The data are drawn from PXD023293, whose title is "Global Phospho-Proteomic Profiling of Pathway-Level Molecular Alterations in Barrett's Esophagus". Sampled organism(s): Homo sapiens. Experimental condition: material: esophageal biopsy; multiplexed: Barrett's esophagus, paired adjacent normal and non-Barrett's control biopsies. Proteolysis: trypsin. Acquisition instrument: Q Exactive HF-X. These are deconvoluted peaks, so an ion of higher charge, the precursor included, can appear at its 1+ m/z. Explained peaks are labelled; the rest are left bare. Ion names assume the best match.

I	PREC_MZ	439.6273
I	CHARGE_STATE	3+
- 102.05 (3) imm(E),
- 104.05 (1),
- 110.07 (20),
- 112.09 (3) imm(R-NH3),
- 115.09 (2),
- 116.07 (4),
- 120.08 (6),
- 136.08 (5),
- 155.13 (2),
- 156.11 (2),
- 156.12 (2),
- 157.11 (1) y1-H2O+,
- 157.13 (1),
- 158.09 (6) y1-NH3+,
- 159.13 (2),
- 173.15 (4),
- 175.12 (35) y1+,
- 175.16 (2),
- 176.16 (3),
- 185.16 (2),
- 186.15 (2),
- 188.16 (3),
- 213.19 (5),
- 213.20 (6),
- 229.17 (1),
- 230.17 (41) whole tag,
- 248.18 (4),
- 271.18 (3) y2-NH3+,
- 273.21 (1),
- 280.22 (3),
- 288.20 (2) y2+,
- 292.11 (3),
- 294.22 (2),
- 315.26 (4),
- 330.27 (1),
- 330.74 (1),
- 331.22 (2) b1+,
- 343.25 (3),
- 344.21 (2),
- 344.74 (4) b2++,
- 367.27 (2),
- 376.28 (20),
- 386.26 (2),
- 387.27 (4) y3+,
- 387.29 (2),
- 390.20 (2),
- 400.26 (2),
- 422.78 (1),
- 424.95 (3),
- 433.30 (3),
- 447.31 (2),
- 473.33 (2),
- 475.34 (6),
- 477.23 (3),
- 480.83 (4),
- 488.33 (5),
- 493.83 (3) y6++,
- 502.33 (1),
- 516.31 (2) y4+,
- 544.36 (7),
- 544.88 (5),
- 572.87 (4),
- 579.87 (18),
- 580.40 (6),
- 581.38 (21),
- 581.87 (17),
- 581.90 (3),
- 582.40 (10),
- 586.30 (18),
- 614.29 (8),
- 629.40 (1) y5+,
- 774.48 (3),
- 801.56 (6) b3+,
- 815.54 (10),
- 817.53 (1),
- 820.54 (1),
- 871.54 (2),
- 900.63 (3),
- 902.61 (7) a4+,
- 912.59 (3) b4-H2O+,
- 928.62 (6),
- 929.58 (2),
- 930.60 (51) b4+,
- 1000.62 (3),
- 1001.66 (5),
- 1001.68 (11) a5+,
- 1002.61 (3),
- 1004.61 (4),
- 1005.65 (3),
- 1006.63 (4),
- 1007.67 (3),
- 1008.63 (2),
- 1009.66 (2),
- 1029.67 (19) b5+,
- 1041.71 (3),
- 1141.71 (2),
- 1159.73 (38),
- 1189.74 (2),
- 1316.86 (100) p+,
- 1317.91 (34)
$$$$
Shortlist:
  [TMT6plex]-TK[TMT6plex]IEVIR (very high)
Modified residues: a TMT 6/10/11-plex tag on the N-terminus and a TMT 6/10/11-plex tag on K2; Calculated monoisotopic mass: 1315.8593 Da; Precursor mass error: +0.6 ppm; Matched intensity: 43%; Protein: Serine/threonine-protein kinase N2 (PKN2, Q16513); Measured neutral mass: 1315.860 Da; Residues whose order the peaks leave open: none